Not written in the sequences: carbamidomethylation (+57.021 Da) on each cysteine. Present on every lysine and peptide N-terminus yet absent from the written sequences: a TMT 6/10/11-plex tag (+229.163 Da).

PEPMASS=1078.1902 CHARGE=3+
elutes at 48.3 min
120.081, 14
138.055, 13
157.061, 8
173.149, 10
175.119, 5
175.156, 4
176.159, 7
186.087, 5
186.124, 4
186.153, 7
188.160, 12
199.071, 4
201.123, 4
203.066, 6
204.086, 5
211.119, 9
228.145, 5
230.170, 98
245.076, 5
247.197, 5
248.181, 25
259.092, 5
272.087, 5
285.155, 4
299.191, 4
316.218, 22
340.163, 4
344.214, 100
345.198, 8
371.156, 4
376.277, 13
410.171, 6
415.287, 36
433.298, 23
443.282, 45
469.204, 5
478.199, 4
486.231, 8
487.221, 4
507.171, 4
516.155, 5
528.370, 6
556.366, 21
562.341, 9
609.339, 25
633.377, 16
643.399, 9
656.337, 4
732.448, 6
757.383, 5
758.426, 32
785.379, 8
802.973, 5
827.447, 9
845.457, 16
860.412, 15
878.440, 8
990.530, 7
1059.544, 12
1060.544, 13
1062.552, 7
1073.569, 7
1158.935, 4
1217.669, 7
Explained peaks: y(1) (376.277) | y(2) (433.298) | y(3) (562.341) | y(4) (633.377) | y(5) (732.448) | y(7) (990.530) | y(9) (1217.669) | y(9)^2 (609.339) | y(13)^2 (878.440) | b(1) (344.214) | b(2) (443.282) | b(3) (556.366) | b(4) (643.399) | b(5) (758.426) | b(6) (845.457) | b(8) (1073.569) | b(6)-H2O (827.447) | a(1) (316.218) | a(2) (415.287) | a(3) (528.370) | internal-LS (201.123) | internal-SD (203.066) | internal-AR (228.145) | internal-DE (245.076) | internal-EE (259.092) | internal-FFD (410.171) | internal-AREE (486.231) | internal-DDEF (507.171) | Imm-F (120.081) | intact tag (230.170)
Interpretation: NVLSDSVESSDDEFFDAREEVAEGK
Assignment confidence: very strong, 99%
Modifications: only the fixed ones
Elemental formula: C132[13C]8H216N32[15N]2O53
Theoretical neutral mass: 3231.5461 Da
Explained intensity: 70%
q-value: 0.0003
Organism: Rattus norvegicus
Residues the ladder does not order: V7-E8, S9-D12, E13-D16, A17-R18

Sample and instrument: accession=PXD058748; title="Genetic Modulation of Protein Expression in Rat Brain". The sample was prepared from Rattus norvegicus. The peptides result from digestion with trypsin. Peptides were fragmented with HCD and the spectra were recorded on Orbitrap Fusion.